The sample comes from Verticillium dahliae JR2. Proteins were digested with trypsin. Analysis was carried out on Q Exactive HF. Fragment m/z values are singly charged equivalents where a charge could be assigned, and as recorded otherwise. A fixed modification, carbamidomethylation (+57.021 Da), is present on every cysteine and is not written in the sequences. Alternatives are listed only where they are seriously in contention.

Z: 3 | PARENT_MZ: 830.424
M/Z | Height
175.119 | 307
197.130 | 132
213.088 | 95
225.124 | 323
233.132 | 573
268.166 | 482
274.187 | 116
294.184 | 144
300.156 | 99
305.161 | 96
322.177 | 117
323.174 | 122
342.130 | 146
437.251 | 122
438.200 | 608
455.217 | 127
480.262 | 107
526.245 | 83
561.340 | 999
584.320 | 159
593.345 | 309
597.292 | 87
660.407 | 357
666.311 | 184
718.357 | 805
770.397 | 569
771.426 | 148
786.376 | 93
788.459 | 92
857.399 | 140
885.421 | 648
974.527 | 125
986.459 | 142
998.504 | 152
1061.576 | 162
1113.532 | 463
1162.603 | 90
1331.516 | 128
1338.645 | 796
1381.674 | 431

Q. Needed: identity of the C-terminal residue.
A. Residue: lysine (K).

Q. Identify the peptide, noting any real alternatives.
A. M(ox)LPDELAAEIDLTSWQVPAVFK (99%)

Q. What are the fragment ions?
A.
- 197.13: y3++
- 233.13: a2+
- 268.17: internal VPA
- 294.18: y2+
- 342.13: internal PDE
- 455.22: internal LPDE
- 561.34: y5+
- 660.41: y6+
- 771.43: y7-NH3+
- 786.38: b7+
- 788.46: y7+
- 857.40: b8+
- 974.53: y8+
- 986.46: b9+
- 1061.58: y9+
- 1162.60: y10+

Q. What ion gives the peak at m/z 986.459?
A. That's b9+ at m/z 986.459, in other words the first 9 residues (MLPDELAAE), charge 1+.

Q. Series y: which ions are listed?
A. y2, y3, y5, y6, y7, y8, y9 and y10.

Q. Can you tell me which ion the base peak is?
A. At m/z 561.340: y5+, corresponding to the last 5 residues (PAVFK), charge 1+.

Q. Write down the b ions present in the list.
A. b7, b8 and b9.